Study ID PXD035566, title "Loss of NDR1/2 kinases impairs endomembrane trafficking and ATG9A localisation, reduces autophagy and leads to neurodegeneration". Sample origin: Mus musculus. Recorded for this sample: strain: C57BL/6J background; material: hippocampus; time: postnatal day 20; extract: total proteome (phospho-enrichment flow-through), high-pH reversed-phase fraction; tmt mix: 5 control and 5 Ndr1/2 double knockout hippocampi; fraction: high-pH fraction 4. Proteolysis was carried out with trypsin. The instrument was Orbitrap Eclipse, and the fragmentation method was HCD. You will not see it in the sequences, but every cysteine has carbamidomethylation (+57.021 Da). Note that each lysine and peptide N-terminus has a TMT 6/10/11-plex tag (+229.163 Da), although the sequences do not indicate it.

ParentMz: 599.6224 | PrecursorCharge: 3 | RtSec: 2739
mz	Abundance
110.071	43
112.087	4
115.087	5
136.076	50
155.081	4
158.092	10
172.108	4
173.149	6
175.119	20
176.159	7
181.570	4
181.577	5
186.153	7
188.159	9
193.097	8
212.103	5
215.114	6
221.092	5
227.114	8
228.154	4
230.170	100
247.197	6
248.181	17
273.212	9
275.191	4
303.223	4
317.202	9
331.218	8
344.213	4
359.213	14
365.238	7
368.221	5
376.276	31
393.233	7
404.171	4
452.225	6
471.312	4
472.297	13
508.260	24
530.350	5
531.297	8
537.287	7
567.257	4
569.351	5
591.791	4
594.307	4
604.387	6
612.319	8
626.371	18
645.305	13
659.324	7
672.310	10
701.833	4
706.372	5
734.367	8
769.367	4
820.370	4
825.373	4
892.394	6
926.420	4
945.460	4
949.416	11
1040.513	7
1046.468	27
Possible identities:
1) YDSRPGGYGYGYGR, probability 0.99
Modified residues: only the fixed ones; Theoretical neutral mass: 1795.8481 Da; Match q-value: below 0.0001; Source protein: RNA-binding protein 3 (Rbm3, O89086); Species: Mus musculus; Neutral mass: 1795.845 Da; Residues the ladder does not order: S3-R4, G7-Y8, Y12-G13
What each peak is: 175.119 -> y1+, 452.225 -> y4+, 672.310 -> y6+, 892.394 -> y8+, 949.416 -> y9+, 1046.468 -> y10+, 645.305 -> y12++, 393.233 -> b1+, 508.260 -> b2+, 591.791 -> b9++, 701.833 -> b11++, 158.092 -> y1-NH3+, 215.114 -> y2-NH3+, 734.367 -> b4-NH3+, 945.460 -> b7-NH3+, 365.238 -> a1+, 212.103 -> int. PGG, 112.087 -> imm(R-NH3), 136.076 -> imm(Y), 230.170 -> tag ion